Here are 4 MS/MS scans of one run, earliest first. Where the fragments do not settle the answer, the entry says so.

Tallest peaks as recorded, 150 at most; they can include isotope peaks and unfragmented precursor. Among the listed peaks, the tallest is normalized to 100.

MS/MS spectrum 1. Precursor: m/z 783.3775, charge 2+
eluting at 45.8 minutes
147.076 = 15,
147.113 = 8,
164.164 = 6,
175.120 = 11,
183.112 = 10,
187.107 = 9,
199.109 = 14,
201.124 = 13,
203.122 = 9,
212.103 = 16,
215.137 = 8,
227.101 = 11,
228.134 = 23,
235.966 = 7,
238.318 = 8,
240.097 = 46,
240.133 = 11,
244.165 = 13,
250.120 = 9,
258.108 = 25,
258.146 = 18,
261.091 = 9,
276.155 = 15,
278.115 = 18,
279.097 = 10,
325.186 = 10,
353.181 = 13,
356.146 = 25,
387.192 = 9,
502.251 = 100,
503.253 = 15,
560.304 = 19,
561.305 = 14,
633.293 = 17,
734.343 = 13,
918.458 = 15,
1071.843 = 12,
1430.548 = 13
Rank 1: EQINYALTMPEEK
Certainty: high
Lower-ranked matches: -
Peak labels:
502.251 → y4
240.097 → b2-H2O
356.146 → int(PEE)
258.108 → b2
228.134 → int(IN)
258.146 → y2-H2O
278.115 → int(NY)
633.293 → y5
503.253 → y4 isotope
276.155 → y2
918.458 → y8
199.109 → int(PE-CO)
353.181 → b3-H2O
734.343 → y6
227.101 → int(PE)
387.192 → y3-H2O
250.120 → int(NY-CO)
147.113 → y1
215.137 → int(LT)

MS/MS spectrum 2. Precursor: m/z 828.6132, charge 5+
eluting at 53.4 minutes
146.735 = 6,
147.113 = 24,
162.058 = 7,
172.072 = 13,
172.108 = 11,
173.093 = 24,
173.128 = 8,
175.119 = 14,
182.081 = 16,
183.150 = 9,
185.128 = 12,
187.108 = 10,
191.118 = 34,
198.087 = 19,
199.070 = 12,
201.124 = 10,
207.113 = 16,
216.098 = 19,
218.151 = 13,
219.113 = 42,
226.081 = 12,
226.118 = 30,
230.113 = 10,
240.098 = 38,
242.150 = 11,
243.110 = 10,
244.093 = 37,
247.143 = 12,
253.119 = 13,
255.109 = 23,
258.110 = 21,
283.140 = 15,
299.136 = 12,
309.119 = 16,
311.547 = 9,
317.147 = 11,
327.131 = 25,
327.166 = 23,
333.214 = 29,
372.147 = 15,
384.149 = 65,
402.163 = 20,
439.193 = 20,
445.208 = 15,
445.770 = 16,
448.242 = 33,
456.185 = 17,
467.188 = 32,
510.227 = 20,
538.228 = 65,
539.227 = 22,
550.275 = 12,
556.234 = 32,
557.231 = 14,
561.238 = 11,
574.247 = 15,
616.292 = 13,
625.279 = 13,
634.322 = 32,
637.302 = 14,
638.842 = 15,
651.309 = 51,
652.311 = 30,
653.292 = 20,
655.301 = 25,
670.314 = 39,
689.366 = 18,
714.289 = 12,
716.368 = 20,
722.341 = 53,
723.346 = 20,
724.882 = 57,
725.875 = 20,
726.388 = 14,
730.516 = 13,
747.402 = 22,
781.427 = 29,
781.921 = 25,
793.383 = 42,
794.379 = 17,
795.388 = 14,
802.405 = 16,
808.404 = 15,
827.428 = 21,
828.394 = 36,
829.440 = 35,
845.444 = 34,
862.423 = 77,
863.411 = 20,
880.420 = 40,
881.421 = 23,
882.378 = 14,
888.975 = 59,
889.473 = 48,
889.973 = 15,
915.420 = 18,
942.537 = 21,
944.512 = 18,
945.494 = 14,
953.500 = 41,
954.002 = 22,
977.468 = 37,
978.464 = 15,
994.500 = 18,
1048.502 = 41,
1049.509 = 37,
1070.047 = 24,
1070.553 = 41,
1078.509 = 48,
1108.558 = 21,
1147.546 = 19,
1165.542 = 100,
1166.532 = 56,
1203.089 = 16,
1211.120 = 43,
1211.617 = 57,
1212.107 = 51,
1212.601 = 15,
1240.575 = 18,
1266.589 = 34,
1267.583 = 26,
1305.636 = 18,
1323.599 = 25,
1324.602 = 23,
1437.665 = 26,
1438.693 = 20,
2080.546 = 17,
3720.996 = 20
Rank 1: DVDHAIAASPAPQTTNQPGQSFQSQLATGAEEGKNFLRR with an M+1 precursor
Certainty: fairly high
Lower-ranked matches: -
Peak labels:
538.228 → b5
888.975 → y16++
724.882 → y13++
1211.617 → y22++ isotope
722.341 → b7
651.309 → b6
889.473 → y16++ isotope
1211.120 → y22++
793.383 → b8
1070.553 → y19++ isotope
1048.502 → b11
880.420 → b9
670.314 → int(PQTTNQ)
240.098 → int(GAE-H2O)
1049.509 → b11 isotope
977.468 → b10
845.444 → y15++
467.188 → b4
652.311 → b6 isotope
781.427 → y14++
1070.047 → y19++
881.421 → b9 isotope
327.166 → int(PQT)
539.227 → b5 isotope
258.110 → int(GAE)
716.368 → y13-NH3++
439.193 → a4
510.227 → a5
723.346 → b7 isotope
689.366 → y12++
794.379 → b8 isotope
445.770 → y7++
889.973 → y16++ 2nd isotope
638.842 → y11++
283.140 → int(QPG)
978.464 → b10 isotope
175.119 → y1
795.388 → b8 2nd isotope
299.136 → int(TTN-H2O)
317.147 → int(TTN)
230.113 → int(AAS)
187.108 → a2

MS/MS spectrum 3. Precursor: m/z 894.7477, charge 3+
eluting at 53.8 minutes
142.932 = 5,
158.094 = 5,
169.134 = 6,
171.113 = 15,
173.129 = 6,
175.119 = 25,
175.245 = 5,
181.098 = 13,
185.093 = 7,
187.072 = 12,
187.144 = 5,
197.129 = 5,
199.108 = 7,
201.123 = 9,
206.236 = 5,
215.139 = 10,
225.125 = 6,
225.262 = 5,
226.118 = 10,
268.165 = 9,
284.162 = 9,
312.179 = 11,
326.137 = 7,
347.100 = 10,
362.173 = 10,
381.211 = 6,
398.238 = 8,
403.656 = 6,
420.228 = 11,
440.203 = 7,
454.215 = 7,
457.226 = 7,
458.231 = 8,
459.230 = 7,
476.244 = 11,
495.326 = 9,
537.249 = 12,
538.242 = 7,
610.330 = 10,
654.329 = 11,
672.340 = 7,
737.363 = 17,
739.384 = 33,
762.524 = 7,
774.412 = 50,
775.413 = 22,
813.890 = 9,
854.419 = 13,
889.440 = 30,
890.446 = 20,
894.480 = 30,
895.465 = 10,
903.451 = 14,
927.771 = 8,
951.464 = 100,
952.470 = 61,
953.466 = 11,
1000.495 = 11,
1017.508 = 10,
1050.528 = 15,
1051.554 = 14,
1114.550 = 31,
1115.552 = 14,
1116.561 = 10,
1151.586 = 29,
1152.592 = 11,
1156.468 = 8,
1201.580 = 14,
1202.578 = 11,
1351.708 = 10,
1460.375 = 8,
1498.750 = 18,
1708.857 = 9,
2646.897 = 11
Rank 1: ELGEC(cam)MASPPAGMTVTVPDEANIHR
Certainty: fairly high
Lower-ranked matches: -
Peak labels:
951.464 → y8
952.470 → y8 isotope
739.384 → y6
1151.586 → y10
175.119 → y1
1050.528 → y9
854.419 → y7
312.179 → y2
476.244 → y8++
1152.592 → y10 isotope
953.466 → y8 2nd isotope
1351.708 → y12
610.330 → y5
347.100 → int(GEC(cam))
215.139 → a2
226.118 → int(PAG)
454.215 → int(PPAGM)
225.125 → b2-H2O
158.094 → y1-NH3

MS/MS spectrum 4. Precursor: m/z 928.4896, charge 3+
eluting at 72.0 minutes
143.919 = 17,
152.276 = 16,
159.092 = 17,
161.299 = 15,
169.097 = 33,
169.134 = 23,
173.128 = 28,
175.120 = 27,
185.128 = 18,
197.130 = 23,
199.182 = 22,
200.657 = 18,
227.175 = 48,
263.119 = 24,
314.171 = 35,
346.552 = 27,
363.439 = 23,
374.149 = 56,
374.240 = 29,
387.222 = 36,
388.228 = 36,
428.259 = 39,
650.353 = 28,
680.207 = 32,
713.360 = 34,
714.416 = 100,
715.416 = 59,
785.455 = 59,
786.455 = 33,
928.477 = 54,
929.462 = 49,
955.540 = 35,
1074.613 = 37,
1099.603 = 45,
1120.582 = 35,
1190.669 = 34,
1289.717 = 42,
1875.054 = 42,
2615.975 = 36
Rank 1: NMQPVSGGAGVSSLDAIVGSGIAPATAAGVK with an M+1 precursor
Certainty: low
Lower-ranked matches: -
Peak labels:
714.416 → y8
785.455 → y9
715.416 → y8 isotope
374.149 → b3
1099.603 → y13
387.222 → int(VSSL)
955.540 → y11
786.455 → y9 isotope
374.240 → y4

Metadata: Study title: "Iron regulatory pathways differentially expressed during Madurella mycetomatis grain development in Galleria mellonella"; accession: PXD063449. The biological material was derived from Madurella mycetomatis. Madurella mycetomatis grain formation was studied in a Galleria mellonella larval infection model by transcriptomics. Experimental condition: strain: MM55; material: mycelia; treatment: iron limitation; time: 7 days; medium: iron-deplete yeast nitrogen base with glucose and glutamine, pH 6.5; extract: SDS lysate, FASP tryptic digest. enzyme=trypsin. Recorded with HCD fragmentation (instrument: Q Exactive).